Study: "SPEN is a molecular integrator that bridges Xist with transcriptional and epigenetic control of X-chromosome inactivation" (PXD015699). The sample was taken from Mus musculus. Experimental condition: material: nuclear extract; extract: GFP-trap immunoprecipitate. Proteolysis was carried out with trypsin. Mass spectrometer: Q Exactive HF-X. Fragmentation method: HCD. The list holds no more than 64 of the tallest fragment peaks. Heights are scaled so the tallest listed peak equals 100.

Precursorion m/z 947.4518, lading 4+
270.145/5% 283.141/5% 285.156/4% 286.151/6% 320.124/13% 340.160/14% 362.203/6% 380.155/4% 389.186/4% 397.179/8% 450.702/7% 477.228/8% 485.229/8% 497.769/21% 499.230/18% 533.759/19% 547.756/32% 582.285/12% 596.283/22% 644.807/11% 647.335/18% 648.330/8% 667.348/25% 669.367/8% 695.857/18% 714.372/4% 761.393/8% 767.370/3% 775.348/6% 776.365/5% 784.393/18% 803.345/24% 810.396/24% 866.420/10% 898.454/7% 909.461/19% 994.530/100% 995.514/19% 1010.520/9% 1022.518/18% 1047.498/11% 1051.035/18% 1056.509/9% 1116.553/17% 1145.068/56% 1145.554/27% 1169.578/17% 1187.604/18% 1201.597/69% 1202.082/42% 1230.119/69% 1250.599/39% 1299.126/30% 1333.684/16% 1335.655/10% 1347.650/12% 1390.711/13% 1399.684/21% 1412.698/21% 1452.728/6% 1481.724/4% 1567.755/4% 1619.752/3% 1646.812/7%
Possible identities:
* YGPQYGHPPPPPPPPDYGPHADSPVLM(+15.99)VYGLDQSK, probability 90%
Molecular formula: C175H248N42O51S; Error: -1.1 ppm; Matched intensity: 24%; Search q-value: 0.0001; Protein: Heterogeneous nuclear ribonucleoprotein L (Hnrnpl, Q8R081); Protein positions: 356-390; Observed mass: 3785.778 Da
Identified fragments:
283.141 → internal GPQ
362.203 → y3
450.702 → b8++
477.228 → y4
499.230 → b9++
547.756 → b10++
596.283 → b11++
644.807 → b12++
647.335 → y6
775.348 → a7
784.393 → y14++
803.345 → b7
810.396 → y7
909.461 → y8
1047.498 → b29+++
1056.509 → y9
1169.578 → y10
1452.728 → y13
1567.755 → y14